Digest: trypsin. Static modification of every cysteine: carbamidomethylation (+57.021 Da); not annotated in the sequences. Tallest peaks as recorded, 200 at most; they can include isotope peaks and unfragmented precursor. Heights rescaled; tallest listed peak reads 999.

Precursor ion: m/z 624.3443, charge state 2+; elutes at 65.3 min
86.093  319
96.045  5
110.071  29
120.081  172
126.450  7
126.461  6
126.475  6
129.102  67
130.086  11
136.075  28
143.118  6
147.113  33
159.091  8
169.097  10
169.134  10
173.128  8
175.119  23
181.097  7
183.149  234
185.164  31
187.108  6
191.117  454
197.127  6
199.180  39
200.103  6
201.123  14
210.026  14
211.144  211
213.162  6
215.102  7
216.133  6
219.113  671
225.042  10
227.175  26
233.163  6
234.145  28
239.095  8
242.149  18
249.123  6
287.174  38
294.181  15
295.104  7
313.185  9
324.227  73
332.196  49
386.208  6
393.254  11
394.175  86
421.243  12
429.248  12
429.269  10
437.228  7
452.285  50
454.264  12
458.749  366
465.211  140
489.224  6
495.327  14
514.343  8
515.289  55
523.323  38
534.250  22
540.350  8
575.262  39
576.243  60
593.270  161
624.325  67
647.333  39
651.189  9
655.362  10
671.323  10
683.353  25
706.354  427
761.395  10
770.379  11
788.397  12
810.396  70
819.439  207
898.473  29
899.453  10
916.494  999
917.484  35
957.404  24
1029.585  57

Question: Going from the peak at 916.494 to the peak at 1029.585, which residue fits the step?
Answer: The gap is 113.091, which matches leucine or isoleucine (L/I), residue mass 113.084.

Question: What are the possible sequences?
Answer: AFLPLLQACSK - 0.99

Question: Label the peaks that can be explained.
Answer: 147.113 y1 | 234.145 y2 | 394.175 y3 | 465.211 y4 | 593.270 y5 | 706.354 y6 | 819.439 y7 | 916.494 y8 | 458.749 y8^2 | 1029.585 y9 | 515.289 y9^2 | 219.113 b2 | 332.196 b3 | 429.248 b4 | 129.102 y1-H2O | 130.086 y1-NH3 | 216.133 y2-H2O | 575.262 y5-H2O | 576.243 y5-NH3 | 898.473 y8-H2O | 191.117 a2 | 183.149 internal-LP-CO | 199.180 internal-LL-CO | 200.103 internal-QA | 211.144 internal-LP | 227.175 internal-LL | 242.149 internal-LQ | 313.185 internal-LQA | 324.227 internal-LPL | 452.285 internal-PLLQ | 523.323 internal-PLLQA | 683.353 internal-PLLQAC | 120.081 imm F

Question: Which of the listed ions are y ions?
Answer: y1, y2, y3, y4, y5, y6, y7, y8 and y9.

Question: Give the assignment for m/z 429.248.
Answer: The peak at m/z 429.248 belongs to b4, i.e. the first 4 residues (AFLP), charge 1+.

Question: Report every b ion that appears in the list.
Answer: b2, b3 and b4.